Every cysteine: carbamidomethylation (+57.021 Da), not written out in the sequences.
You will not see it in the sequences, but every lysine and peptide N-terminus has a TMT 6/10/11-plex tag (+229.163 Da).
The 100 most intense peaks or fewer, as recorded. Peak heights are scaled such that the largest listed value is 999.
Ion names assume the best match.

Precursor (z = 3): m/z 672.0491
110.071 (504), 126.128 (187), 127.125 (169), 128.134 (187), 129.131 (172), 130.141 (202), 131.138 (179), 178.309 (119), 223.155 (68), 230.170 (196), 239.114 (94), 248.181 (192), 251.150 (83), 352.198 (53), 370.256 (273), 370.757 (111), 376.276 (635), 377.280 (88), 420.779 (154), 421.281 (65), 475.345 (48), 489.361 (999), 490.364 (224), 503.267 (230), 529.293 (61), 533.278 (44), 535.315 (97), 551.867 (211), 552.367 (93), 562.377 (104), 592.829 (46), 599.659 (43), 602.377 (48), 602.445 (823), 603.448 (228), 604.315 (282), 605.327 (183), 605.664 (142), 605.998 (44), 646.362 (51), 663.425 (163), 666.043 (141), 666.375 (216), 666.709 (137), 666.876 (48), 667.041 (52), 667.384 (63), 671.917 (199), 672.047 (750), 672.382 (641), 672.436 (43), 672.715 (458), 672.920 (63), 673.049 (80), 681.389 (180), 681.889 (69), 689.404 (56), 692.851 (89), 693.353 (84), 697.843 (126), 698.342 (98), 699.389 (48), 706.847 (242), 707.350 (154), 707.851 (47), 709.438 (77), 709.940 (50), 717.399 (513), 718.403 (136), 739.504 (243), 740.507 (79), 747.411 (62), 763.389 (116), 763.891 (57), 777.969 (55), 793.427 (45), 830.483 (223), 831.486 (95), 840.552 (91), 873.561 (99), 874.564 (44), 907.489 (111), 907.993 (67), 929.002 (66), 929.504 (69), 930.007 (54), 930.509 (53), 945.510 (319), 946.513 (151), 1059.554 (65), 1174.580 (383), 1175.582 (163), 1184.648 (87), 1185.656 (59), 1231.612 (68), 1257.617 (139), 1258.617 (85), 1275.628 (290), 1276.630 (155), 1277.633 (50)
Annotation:
- 376.276: y1 +K
- 489.361: y2 +I
- 602.445: y3 +L
- 739.504: y4 +H
- 370.256: y4^2
- 840.552: y5 +T
- 420.779: y5^2
- 535.315: y7^2 +ND
- 1184.648: y8 +D
- 592.829: y8^2
- 503.267: b3 +SAD
- 604.315: b4 +T
- 717.399: b5 +L
- 830.483: b6 +I
- 945.510: b7 +D
- 1059.554: b8 +N
- 1174.580: b9 +D
- 1275.628: b10 +T
- 706.847: b11^2 +H
- 763.389: b12^2 +L
- 699.389: b5-H2O
- 1257.617: b10-H2O
- 697.843: b11-H2O^2
- 689.404: a5
- 666.043: precursor-H2O^3
- 666.375: precursor-NH3^3
- 672.047: precursor^3
- 223.155: int. HL-CO
- 239.114: int. TH
- 251.150: int. HL
- 352.198: int. THL
- 110.071: Imm-H
- 230.170: tag ion
- 126.128: reporter
- 127.125: reporter
- 128.134: reporter
- 129.131: reporter
- 130.141: reporter
- 131.138: reporter
- 370.757: y4^2+i
- 377.280: y1+i
- 421.281: y5^2+i
- 490.364: y2+i
- 603.448: y3+i
- 666.709: precursor-NH3^3+i
- 667.041: precursor-NH3^3+2i
- 672.382: precursor^3+i
- 672.715: precursor^3+2i
- 673.049: precursor^3+3i
- 698.342: b11-H2O^2+i
- 707.350: b11^2+i
- 707.851: b11^2+2i
- 718.403: b5+i
- 740.507: y4+i
- 763.891: b12^2+i
- 831.486: b6+i
- 946.513: b7+i
- 1175.582: b9+i
- 1185.656: y8+i
- 1258.617: b10-H2O+i
- 1276.630: b10+i
- 1277.633: b10+2i
Proposed peptide: SADTLIDNDTHLIK
How sure: 99%
Calculated mass: 2013.1148 Da
Bond coverage: 11 of 13
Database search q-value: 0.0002
Measured neutral mass: 2013.125 Da
Order not shown by the fragments: S1-D3

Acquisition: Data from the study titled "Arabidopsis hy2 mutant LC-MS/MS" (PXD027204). The biological material was derived from Arabidopsis thaliana. The sample: strain: Col-4; material: seedlings; genotype: wild type; medium: half-strength Murashige and Skoog, 1% sucrose, agar; fraction: 5. Peptides were generated by digestion with trypsin. Instrument: Orbitrap Fusion Lumos; fragmentation: HCD.